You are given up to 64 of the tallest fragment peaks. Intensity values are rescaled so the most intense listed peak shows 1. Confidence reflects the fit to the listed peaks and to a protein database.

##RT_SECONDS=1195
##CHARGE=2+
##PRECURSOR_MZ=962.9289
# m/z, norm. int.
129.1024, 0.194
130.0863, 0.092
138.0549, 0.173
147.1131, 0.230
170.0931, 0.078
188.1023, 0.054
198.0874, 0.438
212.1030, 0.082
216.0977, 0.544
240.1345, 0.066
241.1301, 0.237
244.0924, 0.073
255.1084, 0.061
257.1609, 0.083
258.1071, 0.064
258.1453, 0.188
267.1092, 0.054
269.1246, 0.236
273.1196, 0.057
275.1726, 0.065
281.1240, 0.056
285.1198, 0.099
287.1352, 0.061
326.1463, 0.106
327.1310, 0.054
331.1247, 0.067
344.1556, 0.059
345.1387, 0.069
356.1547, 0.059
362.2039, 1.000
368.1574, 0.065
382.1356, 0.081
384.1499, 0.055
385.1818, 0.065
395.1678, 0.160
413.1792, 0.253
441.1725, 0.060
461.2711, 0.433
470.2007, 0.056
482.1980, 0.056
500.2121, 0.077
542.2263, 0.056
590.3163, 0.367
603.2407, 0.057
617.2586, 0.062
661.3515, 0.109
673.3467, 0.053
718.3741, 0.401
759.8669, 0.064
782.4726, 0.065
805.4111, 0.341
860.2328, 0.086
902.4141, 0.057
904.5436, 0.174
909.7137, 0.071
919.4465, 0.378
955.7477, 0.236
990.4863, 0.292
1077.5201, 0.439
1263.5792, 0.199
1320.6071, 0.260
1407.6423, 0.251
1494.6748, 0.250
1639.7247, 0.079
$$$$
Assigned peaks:
147.1131 → y(1)+
275.1726 → y(2)+
362.2039 → y(3)+
461.2711 → y(4)+
590.3163 → y(5)+
661.3515 → y(6)+
718.3741 → y(7)+
805.4111 → y(8)+
919.4465 → y(9)+
990.4863 → y(10)+
1077.5201 → y(11)+
1263.5792 → y(13)+
1320.6071 → y(14)+
1407.6423 → y(15)+
1494.6748 → y(16)+
216.0977 → b(3)+
287.1352 → b(4)+
344.1556 → b(5)+
129.1024 → y(1)-H2O+
130.0863 → y(1)-NH3+
257.1609 → y(2)-H2O+
258.1453 → y(2)-NH3+
902.4141 → y(9)-NH3+
198.0874 → b(3)-H2O+
269.1246 → b(4)-H2O+
326.1463 → b(5)-H2O+
413.1792 → b(6)-H2O+
500.2121 → b(7)-H2O+
188.1023 → a(3)+
244.0924 → internal GGE
255.1084 → internal SAN-H2O
258.1071 → internal GAE
273.1196 → internal SAN
331.1247 → internal SGGE
345.1387 → internal GESA
Best candidate: GGTAGSSSGGESANSGAEVSQK
Chance of being right: 99%
Calculated mass: 1923.8406 Da | Precursor mass error: +1.4 ppm | Explained intensity: 75% | Bond coverage: 18 of 21 | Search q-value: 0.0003 | Taxon: Treponema denticola | Stretches of unproven order: G1-T3, G10-E11

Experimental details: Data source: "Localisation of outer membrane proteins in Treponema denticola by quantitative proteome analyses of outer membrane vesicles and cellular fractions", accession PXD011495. Species: Treponema denticola ATCC 35405. Recorded for this sample: strain: ATCC 35405. Proteins were proteolysed with trypsin. Instrument | Q Exactive.